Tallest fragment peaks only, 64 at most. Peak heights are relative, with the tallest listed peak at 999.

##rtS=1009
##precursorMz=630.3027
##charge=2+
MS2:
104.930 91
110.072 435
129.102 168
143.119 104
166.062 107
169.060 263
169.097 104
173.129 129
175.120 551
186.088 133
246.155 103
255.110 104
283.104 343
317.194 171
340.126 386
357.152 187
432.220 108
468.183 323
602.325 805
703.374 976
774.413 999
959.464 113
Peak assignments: 175.120 is y1 | 246.155 is y2 | 317.194 is y3 | 432.220 is y4 | 602.325 is y6 | 703.374 is y7 | 774.413 is y8 | 169.060 is b2-H2O | 283.104 is b4-H2O | 340.126 is b5-H2O | 468.183 is b6-H2O | 186.088 is internal GQ
Candidate: EGGGGQATGLDAAR, probability 99%
Modifications: none
Elemental formula: C49H82N18O21
Monoisotopic mass: 1258.5902 Da
Precursor error: +0.5 ppm
Explained intensity: 77%
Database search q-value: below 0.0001
Protein: DNA 3'-5' helicase II (Pden_1438, A1B1Z5)
Residues: 419-432
Taxon: Paracoccus denitrificans
Residues whose order the peaks leave open: E1-Q6, G9-L10

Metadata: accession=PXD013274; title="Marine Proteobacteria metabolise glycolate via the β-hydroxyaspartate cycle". Taxon: Paracoccus denitrificans PD1222. The study asks how marine Proteobacteria assimilate glyoxylate derived from glycolate, and proposes the β-hydroxyaspartate cycle. The proteome of Paracoccus denitrificans grown on glycolate was compared with growth on succinate, with four replicate cultures per carbon source. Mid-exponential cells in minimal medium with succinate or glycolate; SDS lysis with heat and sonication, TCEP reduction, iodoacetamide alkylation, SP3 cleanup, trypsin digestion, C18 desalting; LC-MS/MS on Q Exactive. The sample: strain: PD1222; material: cells; time: mid-exponential phase; extract: SDS lysate, tryptic peptides (SP3). The proteins were cleaved with trypsin. What were the spectra measured on? Q Exactive.